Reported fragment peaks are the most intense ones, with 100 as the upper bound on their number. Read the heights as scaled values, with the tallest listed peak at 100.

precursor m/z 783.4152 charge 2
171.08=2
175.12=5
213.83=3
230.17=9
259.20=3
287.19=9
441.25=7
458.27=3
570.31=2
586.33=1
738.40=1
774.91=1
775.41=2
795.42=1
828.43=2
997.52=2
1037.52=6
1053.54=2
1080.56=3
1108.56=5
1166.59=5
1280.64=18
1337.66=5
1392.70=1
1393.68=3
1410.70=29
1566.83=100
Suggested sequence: (+229.16)-GP(+15.99)P(+15.99)GPAGANGAP(+15.99)GLR
Reliability: 0.75
Precursor neutral mass: 1564.816 Da
Annotation: [(175.12, "y1"), (458.27, "y4"), (586.33, "y6"), (828.43, "y9"), (1053.54, "y12"), (1166.59, "y13"), (287.19, "b1"), (570.31, "b4"), (738.40, "b6"), (795.42, "b7"), (1037.52, "b10"), (1108.56, "b11"), (441.25, "y4-NH3"), (259.20, "a1"), (1080.56, "a11"), (230.17, "cleaved tag")]

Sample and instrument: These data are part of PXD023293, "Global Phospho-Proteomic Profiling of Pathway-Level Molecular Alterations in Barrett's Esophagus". Sample origin: Homo sapiens. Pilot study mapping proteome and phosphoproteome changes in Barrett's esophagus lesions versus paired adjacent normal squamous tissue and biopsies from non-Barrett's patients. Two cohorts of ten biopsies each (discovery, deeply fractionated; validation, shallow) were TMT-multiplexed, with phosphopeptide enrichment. Recorded for this sample: material: esophageal biopsy; multiplexed: Barrett's esophagus, paired adjacent normal and non-Barrett's control biopsies. Protease used: trypsin. Spectrometer: Q Exactive HF-X. Note that fragments of known charge are reported as if singly charged.